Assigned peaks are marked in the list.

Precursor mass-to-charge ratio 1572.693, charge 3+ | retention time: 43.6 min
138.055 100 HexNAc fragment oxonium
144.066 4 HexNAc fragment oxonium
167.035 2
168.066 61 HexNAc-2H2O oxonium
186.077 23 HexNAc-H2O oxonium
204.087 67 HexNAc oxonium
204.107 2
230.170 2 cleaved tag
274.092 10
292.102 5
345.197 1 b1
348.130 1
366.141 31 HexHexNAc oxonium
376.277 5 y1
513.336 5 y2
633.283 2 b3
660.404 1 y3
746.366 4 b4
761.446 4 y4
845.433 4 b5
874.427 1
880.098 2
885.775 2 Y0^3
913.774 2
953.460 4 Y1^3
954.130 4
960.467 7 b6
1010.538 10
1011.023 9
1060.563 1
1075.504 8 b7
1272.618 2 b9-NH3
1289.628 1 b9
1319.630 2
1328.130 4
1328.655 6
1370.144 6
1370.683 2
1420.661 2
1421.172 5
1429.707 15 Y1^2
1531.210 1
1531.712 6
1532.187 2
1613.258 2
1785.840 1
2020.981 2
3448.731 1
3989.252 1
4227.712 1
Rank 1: (+229.16)-DQC(+57.02)IVDDITYNVNDTFHK(+229.16), glycosylated (about 2061 Da of glycan, composition uncertain) (confidence 0.90)
Observed mass: 4715.057 Da

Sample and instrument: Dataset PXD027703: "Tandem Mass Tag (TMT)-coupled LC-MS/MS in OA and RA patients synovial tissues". Organism(s): Homo sapiens. Recorded for this sample: run type: fraction series; material: synovial tissue; mixed groups: rheumatoid arthritis pools and osteoarthritis pools; extract: high pH reversed-phase peptide fraction. Proteolytic enzyme: trypsin. Precursors were fragmented using HCD; instrument: Q Exactive.